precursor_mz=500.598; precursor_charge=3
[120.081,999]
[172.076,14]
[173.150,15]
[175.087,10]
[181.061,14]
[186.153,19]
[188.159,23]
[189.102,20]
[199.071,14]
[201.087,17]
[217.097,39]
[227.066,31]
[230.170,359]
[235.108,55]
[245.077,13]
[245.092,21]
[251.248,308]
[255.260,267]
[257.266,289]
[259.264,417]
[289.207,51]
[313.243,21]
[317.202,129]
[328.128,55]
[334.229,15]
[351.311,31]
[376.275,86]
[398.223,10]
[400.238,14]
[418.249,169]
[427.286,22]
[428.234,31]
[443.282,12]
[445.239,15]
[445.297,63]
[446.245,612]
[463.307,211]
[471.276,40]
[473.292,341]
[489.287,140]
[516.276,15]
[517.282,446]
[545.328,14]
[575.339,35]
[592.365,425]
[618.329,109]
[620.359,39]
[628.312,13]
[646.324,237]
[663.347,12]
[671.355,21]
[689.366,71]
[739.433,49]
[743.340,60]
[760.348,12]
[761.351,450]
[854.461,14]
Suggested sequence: (tmt)-SEAEDFFS(-h2o)K(tmt)
Certainty: highly likely
Close rivals: n/a
Modified residues: a TMT 6/10/11-plex tag on the N-terminus, dehydration on S8 and a TMT 6/10/11-plex tag on K9
Chemical formula: C63[13C]8H104N12[15N]2O21
Calculated monoisotopic mass: 1498.7710 Da
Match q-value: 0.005
Neutral mass: 1498.772 Da
Explained peaks:
120.081  immonium F
189.102  internal-FS(-h2o)-CO
201.087  internal-EA
217.097  internal-FS(-h2o)
227.066  internal-ED-H2O
230.170  intact tag
245.077  internal-ED
289.207  a1+
317.202  b1+
376.275  y1+
418.249  a2+
427.286  y2-H2O+
428.234  b2-H2O+
445.297  y2+
446.245  b2+
489.287  a3+
517.282  b3+
575.339  y3-NH3+
592.365  y3+
618.329  a4+
628.312  b4-H2O+
646.324  b4+
739.433  y4+
743.340  b5-H2O+
761.351  b5+
854.461  y5+

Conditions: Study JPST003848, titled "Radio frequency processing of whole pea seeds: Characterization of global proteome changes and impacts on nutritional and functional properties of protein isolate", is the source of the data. The origin of the sample is Lathyrus oleraceus subsp. oleraceus. Sample details: material: seed protein isolate. The digesting enzyme was trypsin. What were the spectra measured on? Q Exactive.